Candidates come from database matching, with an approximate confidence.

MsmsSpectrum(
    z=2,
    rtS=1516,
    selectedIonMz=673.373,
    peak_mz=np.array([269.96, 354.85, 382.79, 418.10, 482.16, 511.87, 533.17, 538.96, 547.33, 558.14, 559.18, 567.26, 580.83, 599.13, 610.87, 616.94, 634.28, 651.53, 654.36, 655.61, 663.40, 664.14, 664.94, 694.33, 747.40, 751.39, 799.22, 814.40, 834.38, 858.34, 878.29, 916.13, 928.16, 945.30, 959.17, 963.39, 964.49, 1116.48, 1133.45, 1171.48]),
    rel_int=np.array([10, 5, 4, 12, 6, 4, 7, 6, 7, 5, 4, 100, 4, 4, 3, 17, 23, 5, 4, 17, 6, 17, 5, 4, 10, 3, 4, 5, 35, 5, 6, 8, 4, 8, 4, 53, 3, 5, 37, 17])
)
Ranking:
  LVGIESLSEKDR (prob. 99%)
Formula: C57H100N16O21
Calculated mass: 1344.7249 Da
Share of listed intensity explained: 78%
Bond coverage: 10 of 11
Order not shown by the fragments: K10-D11
Identified fragments: b3 269.96; y3 418.10; y8^2 482.16; y9^2 538.96; y4 547.33; y10^2 567.26; b6 599.13; y11^2 616.94; y5 634.28; precursor-H2O^2 664.14; b7-H2O 694.33; y6 747.40; b8 799.22; y7 834.38; y8-H2O 945.30; y8 963.39; y8+i 964.49; y10-NH3 1116.48; y10 1133.45; b11 1171.48

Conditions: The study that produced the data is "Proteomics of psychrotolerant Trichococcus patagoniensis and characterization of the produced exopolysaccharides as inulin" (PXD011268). Sample organism: Trichococcus patagoniensis. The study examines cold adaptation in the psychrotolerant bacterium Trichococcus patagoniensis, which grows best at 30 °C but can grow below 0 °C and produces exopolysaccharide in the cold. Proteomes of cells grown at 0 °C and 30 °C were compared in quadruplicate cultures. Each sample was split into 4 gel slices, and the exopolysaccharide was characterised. Sample details: strain: DSM 18806T; material: cells; treatment: growth at 0 °C; extract: French press lysate, in-gel tryptic digest; fraction: gel slice b. Digestion: trypsin. Instrument: LTQ Orbitrap, CID. MS2 resolution: low (0.5 m/z tolerance).